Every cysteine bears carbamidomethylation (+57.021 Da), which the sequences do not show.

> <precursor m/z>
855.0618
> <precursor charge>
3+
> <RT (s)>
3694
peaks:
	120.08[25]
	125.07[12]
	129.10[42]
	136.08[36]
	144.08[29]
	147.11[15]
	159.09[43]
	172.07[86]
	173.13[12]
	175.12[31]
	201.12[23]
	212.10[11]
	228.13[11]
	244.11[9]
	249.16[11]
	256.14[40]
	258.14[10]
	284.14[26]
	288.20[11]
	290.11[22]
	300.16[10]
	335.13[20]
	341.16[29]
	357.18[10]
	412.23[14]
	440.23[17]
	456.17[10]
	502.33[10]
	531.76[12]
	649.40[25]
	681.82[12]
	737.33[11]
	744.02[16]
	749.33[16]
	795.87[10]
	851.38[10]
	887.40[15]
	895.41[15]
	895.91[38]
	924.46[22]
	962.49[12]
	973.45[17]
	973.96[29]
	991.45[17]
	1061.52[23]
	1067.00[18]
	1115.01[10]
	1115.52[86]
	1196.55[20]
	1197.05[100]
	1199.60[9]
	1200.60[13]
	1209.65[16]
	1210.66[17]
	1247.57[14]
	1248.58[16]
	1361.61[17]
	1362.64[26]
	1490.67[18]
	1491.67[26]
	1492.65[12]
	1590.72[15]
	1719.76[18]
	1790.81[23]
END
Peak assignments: 175.12 -> y1 +R | 288.20 -> y2 +L | 502.33 -> y4 +TI | 649.40 -> y5 +F | 924.46 -> y7 +CD | 1061.52 -> y8 +H | 1247.57 -> y10 +GE | 1361.61 -> y11 +N | 1490.67 -> y12 +E | 895.41 -> y15(2+) +AEV | 973.45 -> y17(2+) +GV | 1115.01 -> y19(2+) +PW | 1196.55 -> y20(2+) +Y | 172.07 -> b1 +(carb)-Q | 335.13 -> b2 +Y | 737.33 -> y12-NH3(2+) | 851.38 -> y14-NH3(2+) | 144.08 -> a1 | 228.13 -> int. GVA | 300.16 -> int. VAE | 341.16 -> int. PWG | 357.18 -> int. GVAE | 440.23 -> int. PWGV | 120.08 -> F immonium | 136.08 -> Y immonium | 159.09 -> W immonium | 973.96 -> y17(2+) iso1 | 1248.58 -> y10 iso1 | 1491.67 -> y12 iso1
Likeliest peptide: (carb)-QYPWGVAEVENGEHCDFTILR
Match confidence: confident, 99%
Chemical formula: C113H163N31O36S | Calculated mass: 2562.1598 Da | From protein: Septin-7 (SEPTIN7, Q16181) | Protein positions: 266-286 | Residues the ladder does not order: P3-W4, G5-V6, A7-V9, G12-E13, C15-D16, T18-I19

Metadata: The sample was obtained from Homo sapiens. The sample: clinical group: histologically normal; time: fetal; material: testis; extract: basic reversed-phase peptide fractionation; method: basic reversed-phase fractionation, LTQ Orbitrap Elite; fraction: 07. The proteins underwent trypsin digestion. Fragmentation was done with HCD.